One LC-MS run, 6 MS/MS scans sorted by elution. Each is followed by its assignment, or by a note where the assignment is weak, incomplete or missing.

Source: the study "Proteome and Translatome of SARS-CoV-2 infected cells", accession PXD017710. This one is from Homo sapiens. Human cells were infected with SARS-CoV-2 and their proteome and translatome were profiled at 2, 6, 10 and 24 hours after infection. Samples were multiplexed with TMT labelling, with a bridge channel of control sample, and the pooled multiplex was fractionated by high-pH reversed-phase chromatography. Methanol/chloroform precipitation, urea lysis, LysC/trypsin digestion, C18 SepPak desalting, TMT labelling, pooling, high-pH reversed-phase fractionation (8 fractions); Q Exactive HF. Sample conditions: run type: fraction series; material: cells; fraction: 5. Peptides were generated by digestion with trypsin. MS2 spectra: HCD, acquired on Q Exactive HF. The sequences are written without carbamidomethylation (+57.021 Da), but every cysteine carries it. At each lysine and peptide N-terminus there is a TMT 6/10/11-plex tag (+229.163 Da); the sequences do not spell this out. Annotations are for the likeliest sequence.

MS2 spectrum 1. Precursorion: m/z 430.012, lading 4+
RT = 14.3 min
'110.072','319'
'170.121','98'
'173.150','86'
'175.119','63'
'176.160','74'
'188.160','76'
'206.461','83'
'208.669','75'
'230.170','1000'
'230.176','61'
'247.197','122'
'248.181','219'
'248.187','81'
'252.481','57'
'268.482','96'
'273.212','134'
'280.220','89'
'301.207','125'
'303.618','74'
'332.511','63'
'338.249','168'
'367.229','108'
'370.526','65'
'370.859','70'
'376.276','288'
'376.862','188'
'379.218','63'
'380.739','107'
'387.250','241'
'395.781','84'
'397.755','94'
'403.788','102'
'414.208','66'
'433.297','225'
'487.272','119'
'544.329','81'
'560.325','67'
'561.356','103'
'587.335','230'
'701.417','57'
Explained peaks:
* 230.17 = cleaved tag
* 273.21 = a1+
* 301.21 = b1+
* 376.28 = y1+
* 395.78 = y3++
* 487.27 = b3+
Possible identities: {"AEGTPNQGKK": "45%", "KAEGTPNQGK": "40%"}

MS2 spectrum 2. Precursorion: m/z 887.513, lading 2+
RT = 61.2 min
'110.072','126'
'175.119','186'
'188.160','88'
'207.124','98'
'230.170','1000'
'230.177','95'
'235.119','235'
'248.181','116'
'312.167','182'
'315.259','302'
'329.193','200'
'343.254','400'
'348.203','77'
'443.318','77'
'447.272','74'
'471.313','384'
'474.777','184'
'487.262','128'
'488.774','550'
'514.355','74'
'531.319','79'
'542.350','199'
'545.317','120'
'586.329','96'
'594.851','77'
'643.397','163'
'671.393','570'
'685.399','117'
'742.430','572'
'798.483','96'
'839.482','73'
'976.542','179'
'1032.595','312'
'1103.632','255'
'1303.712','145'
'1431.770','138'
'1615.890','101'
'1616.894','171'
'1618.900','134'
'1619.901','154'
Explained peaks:
* 110.07 = immonium H
* 175.12 = y1+
* 207.12 = internal-PH-CO
* 230.17 = cleaved tag
* 235.12 = internal-PH
* 312.17 = y3-NH3+
* 315.26 = a1+
* 329.19 = y3+
* 343.25 = b1+
* 348.20 = internal-PHI
* 443.32 = a2+
* 447.27 = internal-PHIV
* 471.31 = b2+
* 487.26 = y5+
* 488.77 = b7++
* 514.36 = a3+
* 542.35 = b3+
* 545.32 = b8++
* 586.33 = y6+
* 594.85 = b9++
* 643.40 = a4+
* 671.39 = b4+
* 685.40 = y7+
* 742.43 = b5+
* 798.48 = y8+
* 839.48 = b6+
* 976.54 = b7+
* 1032.60 = y10+
* 1103.63 = y11+
* 1303.71 = y13+
* 1431.77 = y14+
Possible identities: {"LQAEAPHIVVGTPGR": "99%"}

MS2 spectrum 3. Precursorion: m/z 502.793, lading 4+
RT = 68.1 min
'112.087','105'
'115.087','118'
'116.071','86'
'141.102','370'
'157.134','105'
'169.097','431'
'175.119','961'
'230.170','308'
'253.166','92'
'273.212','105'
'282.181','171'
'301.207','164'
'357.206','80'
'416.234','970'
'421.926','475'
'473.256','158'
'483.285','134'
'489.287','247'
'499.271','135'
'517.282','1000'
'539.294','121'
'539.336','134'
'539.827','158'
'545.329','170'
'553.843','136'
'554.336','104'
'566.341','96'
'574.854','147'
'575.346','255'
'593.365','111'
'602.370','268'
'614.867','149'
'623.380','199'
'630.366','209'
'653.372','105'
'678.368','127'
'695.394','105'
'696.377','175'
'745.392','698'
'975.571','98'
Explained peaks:
* 112.09 = immonium R-NH3
* 141.10 = internal-PA-CO
* 169.10 = internal-PA
* 175.12 = y1+
* 230.17 = cleaved tag
* 273.21 = a1+
* 282.18 = internal-PAL
* 301.21 = b1+
* 357.21 = y6++
* 416.23 = b2+
* 421.93 = y11+++
* 483.29 = y8-NH3++
* 489.29 = a3+
* 499.27 = b3-H2O+
* 517.28 = b3+
* 539.29 = internal-PGRLD
* 539.34 = y9-H2O++
* 539.83 = y9-NH3++
* 574.85 = y10-H2O++
* 575.35 = y10-NH3++
* 602.37 = a4+
* 623.38 = y11-H2O++
* 630.37 = b4+
* 695.39 = y6-H2O+
* 696.38 = y6-NH3+
* 745.39 = b5+
Possible identities: {"ADTLDPALLRPGRLDR": "90%"}

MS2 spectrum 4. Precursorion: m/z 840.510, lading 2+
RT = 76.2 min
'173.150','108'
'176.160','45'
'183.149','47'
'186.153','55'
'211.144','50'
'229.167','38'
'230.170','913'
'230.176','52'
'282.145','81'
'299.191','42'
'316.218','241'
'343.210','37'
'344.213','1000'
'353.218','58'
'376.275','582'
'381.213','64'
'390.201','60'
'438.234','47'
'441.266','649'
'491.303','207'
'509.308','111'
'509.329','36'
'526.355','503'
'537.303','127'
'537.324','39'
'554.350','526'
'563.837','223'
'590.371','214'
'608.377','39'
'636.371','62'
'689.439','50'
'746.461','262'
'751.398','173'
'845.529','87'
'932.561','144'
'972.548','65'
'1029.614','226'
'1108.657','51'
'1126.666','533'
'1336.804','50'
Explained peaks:
* 183.15 = internal-PL-CO
* 211.14 = internal-PL
* 230.17 = cleaved tag
* 282.15 = internal-PPS
* 316.22 = a1+
* 344.21 = b1+
* 376.28 = y1+
* 381.21 = internal-PPSV
* 438.23 = internal-PPSVG
* 441.27 = b2+
* 491.30 = y2+
* 526.36 = a3+
* 537.30 = internal-PPSVGV
* 537.32 = b3-NH3+
* 554.35 = b3+
* 563.84 = y9++
* 590.37 = y3+
* 689.44 = y4+
* 746.46 = y5+
* 845.53 = y6+
* 932.56 = y7+
* 1029.61 = y8+
* 1108.66 = y9-H2O+
* 1126.67 = y9+
* 1336.80 = y11+
Possible identities: {"NPLPPSVGVVDK": "99%"}

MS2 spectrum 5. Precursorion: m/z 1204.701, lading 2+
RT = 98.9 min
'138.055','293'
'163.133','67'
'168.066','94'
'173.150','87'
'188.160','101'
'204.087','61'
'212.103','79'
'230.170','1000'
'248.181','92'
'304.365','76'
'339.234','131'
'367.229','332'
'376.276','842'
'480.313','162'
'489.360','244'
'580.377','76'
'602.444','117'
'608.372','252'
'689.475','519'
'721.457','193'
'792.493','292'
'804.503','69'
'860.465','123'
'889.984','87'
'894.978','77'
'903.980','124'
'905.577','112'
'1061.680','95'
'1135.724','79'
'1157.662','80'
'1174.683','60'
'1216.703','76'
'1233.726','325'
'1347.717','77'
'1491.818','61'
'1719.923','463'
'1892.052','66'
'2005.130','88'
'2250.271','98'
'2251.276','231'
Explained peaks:
* 230.17 = cleaved tag
* 339.23 = a1+
* 367.23 = b1+
* 376.28 = y1+
* 480.31 = b2+
* 489.36 = y2+
* 580.38 = a3+
* 602.44 = y3+
* 608.37 = b3+
* 689.48 = y4+
* 721.46 = b4+
* 792.49 = b5+
* 804.50 = y5+
* 860.47 = b13++
* 894.98 = b14-H2O++
* 903.98 = b14++
* 905.58 = b6+
* 1061.68 = b7+
* 1157.66 = y8-H2O+
* 1216.70 = b9-NH3+
* 1233.73 = b9+
* 1347.72 = y10+
* 1491.82 = b11+
* 1719.92 = b13+
Possible identities: {"HLQLAIRGDEELDSLIK": "99%"}

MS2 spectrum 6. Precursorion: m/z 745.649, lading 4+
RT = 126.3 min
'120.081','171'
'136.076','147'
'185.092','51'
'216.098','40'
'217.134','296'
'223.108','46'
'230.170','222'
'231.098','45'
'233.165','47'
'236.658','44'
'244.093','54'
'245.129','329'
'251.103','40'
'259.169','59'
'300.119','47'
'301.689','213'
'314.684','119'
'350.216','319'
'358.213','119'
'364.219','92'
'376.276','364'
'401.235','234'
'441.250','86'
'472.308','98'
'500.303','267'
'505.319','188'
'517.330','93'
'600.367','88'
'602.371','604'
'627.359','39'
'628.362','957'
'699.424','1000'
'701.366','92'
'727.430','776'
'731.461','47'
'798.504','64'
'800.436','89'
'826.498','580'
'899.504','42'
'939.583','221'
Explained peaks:
* 120.08 = immonium F
* 136.08 = immonium Y
* 216.10 = internal-SQ
* 217.13 = internal-PF-CO
* 223.11 = internal-SY-CO
* 230.17 = cleaved tag
* 231.10 = internal-TE
* 244.09 = internal-QD
* 245.13 = internal-PF
* 251.10 = internal-SY
* 301.69 = y3++
* 350.22 = y4++
* 358.21 = internal-IPF
* 376.28 = y1+
* 401.24 = b2+
* 472.31 = a3+
* 500.30 = b3+
* 505.32 = y2+
* 600.37 = a4+
* 602.37 = y3+
* 628.36 = b4+
* 699.42 = y4+
* 727.43 = b5+
* 798.50 = a6+
* 826.50 = b6+
* 939.58 = b7+
Possible identities: {"GNVQVVIPFLTESYSSSQDPPEK": "90%"}